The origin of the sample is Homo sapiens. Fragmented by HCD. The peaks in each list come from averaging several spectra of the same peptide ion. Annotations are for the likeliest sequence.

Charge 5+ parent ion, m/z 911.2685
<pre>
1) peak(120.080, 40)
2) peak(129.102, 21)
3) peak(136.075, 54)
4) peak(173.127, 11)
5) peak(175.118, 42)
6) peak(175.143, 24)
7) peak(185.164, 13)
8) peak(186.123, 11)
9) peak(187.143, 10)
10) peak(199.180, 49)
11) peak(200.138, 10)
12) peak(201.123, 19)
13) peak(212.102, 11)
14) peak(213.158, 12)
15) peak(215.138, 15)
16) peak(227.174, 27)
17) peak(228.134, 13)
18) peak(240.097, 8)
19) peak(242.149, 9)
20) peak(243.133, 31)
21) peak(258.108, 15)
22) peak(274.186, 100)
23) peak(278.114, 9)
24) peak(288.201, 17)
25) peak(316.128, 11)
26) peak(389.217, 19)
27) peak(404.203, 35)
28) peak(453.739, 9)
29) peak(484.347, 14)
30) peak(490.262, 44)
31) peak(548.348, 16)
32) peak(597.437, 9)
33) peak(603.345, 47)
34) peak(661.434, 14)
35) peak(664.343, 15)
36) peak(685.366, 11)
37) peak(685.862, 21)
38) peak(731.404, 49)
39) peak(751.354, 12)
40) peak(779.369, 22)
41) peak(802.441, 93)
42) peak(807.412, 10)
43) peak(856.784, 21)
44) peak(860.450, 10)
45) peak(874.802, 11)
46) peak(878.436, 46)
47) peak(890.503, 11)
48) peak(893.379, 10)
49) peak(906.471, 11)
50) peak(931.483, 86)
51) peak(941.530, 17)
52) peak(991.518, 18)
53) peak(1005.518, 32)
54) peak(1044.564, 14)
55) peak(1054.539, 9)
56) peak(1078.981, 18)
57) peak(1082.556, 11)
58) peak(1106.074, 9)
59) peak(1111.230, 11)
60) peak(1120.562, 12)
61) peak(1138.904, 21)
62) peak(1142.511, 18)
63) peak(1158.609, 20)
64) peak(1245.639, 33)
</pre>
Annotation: 175.118 y1 +R | 274.186 y2 +V | 389.217 y3 +D | 490.262 y4 +T | 603.345 y5 +I | 731.404 y6 +Q | 802.441 y7 +A | 931.483 y8 +E | 1044.564 y9 +L | 1158.609 y10 +N | 1245.639 y11 +S | 173.127 int. SL-CO | 187.143 int. IT-CO | 200.138 int. KA | 201.123 int. SL | 215.138 int. IT | 228.134 int. NL | 240.097 int. QE-H2O | 242.149 int. QL | 243.133 int. LE | 258.108 int. QE | 136.075 immonium Y
Ranked matches: {"SKKAALEKSLEDTKNRYC[Carbamidomethyl]GQLQM[Oxidation]IQEQISNLEAQITDVR": 0.90}
Share of listed intensity explained: 50%
Source protein: Keratin, type I cytoskeletal 9 (KRT9, P35527)
Protein's organism: Homo sapiens
Residues the ladder does not order: S1-I28